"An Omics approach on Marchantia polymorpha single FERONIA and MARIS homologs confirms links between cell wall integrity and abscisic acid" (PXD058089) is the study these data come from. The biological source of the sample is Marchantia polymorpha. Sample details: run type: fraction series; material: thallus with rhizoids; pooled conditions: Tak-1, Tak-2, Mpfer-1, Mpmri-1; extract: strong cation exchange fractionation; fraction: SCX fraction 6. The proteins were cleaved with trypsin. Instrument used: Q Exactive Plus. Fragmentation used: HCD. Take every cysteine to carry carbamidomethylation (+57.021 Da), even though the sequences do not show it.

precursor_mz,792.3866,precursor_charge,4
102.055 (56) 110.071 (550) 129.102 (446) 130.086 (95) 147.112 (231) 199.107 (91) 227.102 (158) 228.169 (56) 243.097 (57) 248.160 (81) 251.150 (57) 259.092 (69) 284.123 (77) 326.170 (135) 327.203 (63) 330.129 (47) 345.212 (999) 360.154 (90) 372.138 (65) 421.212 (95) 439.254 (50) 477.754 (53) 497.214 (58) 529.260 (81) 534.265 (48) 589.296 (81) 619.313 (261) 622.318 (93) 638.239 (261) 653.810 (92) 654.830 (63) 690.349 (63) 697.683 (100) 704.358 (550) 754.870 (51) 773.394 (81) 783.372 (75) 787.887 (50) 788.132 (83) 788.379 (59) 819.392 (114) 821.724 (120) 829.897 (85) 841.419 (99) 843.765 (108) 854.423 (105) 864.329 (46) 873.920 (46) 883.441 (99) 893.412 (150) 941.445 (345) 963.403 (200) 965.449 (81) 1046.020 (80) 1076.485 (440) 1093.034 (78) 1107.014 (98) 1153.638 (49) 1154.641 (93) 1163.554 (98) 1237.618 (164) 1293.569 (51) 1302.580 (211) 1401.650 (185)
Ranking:
1. [Acetyl]-AEEEHPEVLPEVKEEAAPGEIHPFDPTK - 99%
Molecular formula: C141H212N34O49; Calculated mass: 3165.5142 Da; Precursor error: +1.0 ppm; Intensity explained: 90%; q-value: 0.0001; Source protein: Eukaryotic translation initiation factor 2 subunit beta (AXG93_1024s1010, A0A176VPK6); Protein's organism: Marchantia polymorpha; Measured neutral mass: 3165.517 Da; Order not shown by the fragments: A1-E2, E4-H5, P6-E7, P10-E11, P18-E20, P23-D25
Marked peaks: 102.055 immonium E; 110.071 immonium H; 129.102 y1-H2O; 130.086 y1-NH3; 147.112 y1; 199.107 int(PT); 227.102 int(PE); 228.169 int(VK); 243.097 b2; 248.160 y2; 251.150 int(IH); 259.092 int(EE); 284.123 int(PGE); 326.170 int(PEV); 327.203 y3-H2O; 330.129 int(EEA); 345.212 y3; 360.154 int(PFD); 372.138 b3; 421.212 y7++; 439.254 int(PEVL); 477.754 y8++; 497.214 int(HPFD); 534.265 int(PGEIH); 589.296 y16+++; 619.313 y11++; 622.318 y17+++; 638.239 b5; 654.830 y12++; 690.349 y13++; 697.683 y19+++; 704.358 y6; 754.870 y14++; 787.887 p-H2O++++; 788.132 p-NH3++++; 788.379 p-NH3++++ 13C; 819.392 y15++; 821.724 b22+++; 829.897 b14++; 841.419 y7; 843.765 y23+++; 864.329 b7; 883.441 y16++; 941.445 b25+++; 963.403 b8; 965.449 b17++; 1046.020 y19++; 1076.485 b9; 1107.014 b20++; 1163.554 b21++; 1237.618 y11; 1302.580 b11; 1401.650 b12